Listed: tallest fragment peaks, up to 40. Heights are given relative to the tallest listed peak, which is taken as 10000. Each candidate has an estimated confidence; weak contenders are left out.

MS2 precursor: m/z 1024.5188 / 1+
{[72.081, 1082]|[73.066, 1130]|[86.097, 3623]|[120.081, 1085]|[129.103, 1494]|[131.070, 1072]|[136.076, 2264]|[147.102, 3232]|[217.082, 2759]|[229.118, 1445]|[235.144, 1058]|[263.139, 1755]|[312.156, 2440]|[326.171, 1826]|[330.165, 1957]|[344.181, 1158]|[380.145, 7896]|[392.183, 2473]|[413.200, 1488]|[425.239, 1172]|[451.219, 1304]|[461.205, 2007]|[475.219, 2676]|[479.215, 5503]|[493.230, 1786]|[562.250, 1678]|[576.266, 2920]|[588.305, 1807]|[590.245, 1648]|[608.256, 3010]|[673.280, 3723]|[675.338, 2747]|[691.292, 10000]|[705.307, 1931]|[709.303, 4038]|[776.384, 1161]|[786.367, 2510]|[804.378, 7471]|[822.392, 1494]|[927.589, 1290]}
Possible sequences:
1. SEYVETIIA (0.99)
Molecular formula: C46H73N9O17 | Monoisotopic mass: 1023.5124 Da | Precursor mass error: -0.9 ppm | Share of listed intensity explained: 68% | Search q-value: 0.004 | Taxon: Homo sapiens | Observed mass: 1023.512 Da | Order taken from the database: S1-E2, I8-A9
Assignments:
* 217.08 = b2
* 380.15 = b3
* 479.22 = b4
* 608.26 = b5
* 709.30 = b6
* 822.39 = b7
* 461.21 = b4-H2O
* 590.25 = b5-H2O
* 691.29 = b6-H2O
* 804.38 = b7-H2O
* 451.22 = a4
* 229.12 = int VE
* 235.14 = int YV-CO
* 263.14 = int YV
* 312.16 = int VET-H2O
* 326.17 = int ETI-H2O
* 330.17 = int VET
* 344.18 = int ETI
* 392.18 = int EYV
* 493.23 = int YVET
* 72.08 = Imm-V
* 86.10 = Imm-L/I
* 136.08 = Imm-Y

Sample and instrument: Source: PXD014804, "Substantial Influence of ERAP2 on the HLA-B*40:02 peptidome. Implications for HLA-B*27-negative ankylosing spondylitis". Sample from Homo sapiens. Sample details: strain: HMy2.C1R transfected with HLA-B*40:02; material: B lymphoblastoid cells; extract: HLA class I-bound peptides (W6/32 immunoaffinity, acid elution). No enzymatic digestion preceded the measurement of these peptides. Acquisition: HCD on Q Exactive.